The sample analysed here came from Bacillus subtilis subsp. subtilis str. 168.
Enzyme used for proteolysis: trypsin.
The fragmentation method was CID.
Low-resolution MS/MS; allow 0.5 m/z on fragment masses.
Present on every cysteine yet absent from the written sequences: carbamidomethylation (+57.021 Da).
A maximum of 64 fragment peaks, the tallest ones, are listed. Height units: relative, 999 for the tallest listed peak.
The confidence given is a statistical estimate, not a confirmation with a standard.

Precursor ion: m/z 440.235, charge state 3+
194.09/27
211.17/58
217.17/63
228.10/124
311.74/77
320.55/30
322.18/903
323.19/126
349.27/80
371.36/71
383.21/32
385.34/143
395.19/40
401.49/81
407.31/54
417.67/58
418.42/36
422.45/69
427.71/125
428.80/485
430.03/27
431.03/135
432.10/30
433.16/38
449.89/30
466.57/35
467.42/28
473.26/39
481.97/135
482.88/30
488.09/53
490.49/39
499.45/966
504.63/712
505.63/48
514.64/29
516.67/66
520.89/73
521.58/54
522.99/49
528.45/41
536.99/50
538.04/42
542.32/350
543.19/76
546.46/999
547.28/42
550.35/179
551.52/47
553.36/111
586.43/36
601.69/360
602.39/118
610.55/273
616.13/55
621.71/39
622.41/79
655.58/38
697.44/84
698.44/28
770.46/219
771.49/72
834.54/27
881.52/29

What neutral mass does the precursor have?
A neutral mass of 1317.683 Da follows from (m/z − 1.00728) × 3.

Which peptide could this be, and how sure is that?
VQKEHFLDFR, probability 99%

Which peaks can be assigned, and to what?
211.17 = b2-NH3, 228.10 = b2, 311.74 = b5++, 322.18 = y2, 349.27 = y5++, 385.34 = b6++, 499.45 = b8++, 546.46 = y8++, 550.35 = y4, 551.52 = y4 isotope, 610.55 = y9++, 622.41 = b5, 697.44 = y5, 698.44 = y5 isotope, 834.54 = y6

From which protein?
Uncharacterized protein YkzS (ykzS, C0H405), residues 23 to 32.